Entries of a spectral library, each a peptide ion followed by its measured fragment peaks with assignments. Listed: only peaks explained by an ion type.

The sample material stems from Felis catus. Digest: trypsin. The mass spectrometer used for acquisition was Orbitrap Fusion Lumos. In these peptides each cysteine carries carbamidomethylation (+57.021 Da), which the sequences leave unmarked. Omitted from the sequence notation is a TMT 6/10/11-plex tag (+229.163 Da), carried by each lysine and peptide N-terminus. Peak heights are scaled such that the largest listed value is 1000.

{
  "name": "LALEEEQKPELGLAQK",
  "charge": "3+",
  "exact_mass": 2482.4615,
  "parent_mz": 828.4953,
  "data": {"230.17": [1000, "intact tag"],"1084.65": [453, "y8"],"376.28": [387, "y1"],"700.91": [363, "b8(2+) 13C"],"700.41": [322, "b8(2+)"],"343.25": [264, "b1"],"914.51": [177, "b6"],"414.29": [164, "b2"],"858.56": [157, "y6"],"315.26": [141, "a1"],"575.37": [135, "y3"],"745.48": [129, "y5"],"504.33": [106, "y2"],"527.37": [106, "b3"],"813.45": [101, "b10(2+)"],"990.57": [88, "b14(2+)"],"1399.82": [84, "b8"],"870.01": [82, "b11(2+)"],"785.48": [79, "y10(2+)"]}
}
Posterior probability: 99%